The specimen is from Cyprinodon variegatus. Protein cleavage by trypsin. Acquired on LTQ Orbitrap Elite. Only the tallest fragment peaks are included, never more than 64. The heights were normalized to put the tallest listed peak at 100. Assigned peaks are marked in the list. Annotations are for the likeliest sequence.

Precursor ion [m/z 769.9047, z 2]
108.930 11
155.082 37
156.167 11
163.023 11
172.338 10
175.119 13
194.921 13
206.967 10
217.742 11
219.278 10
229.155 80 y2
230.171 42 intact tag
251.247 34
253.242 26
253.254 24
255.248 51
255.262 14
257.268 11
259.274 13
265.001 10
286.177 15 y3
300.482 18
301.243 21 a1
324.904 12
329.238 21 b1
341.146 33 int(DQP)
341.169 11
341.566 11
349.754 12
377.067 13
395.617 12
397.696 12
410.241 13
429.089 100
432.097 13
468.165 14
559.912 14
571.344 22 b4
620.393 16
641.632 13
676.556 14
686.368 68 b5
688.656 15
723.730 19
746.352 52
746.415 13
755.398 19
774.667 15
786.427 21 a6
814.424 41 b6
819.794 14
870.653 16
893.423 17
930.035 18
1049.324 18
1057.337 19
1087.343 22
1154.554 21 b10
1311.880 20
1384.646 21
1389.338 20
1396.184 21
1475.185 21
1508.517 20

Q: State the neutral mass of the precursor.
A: 1537.795 Da. Working: subtract the proton mass 1.00728 from the m/z, then multiply by 2.

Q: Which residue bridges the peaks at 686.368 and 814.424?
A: Subtraction gives 128.056, which matches the residue mass of glutamine (Q) (128.059).

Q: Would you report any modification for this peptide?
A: Modified: yes (a TMT 6/10/11-plex tag on the N-terminus).

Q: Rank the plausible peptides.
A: [TMT6plex]-VNAGDQPGADVGPL
How sure: very strong, 99%

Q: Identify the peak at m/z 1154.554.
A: You are looking at b10 at m/z 1154.554, which corresponds to the first 10 residues (VNAGDQPGAD), charge 1+.

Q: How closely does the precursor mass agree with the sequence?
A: +0.6 ppm, based on a calculated m/z of 769.9042.

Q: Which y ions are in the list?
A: y2 and y3.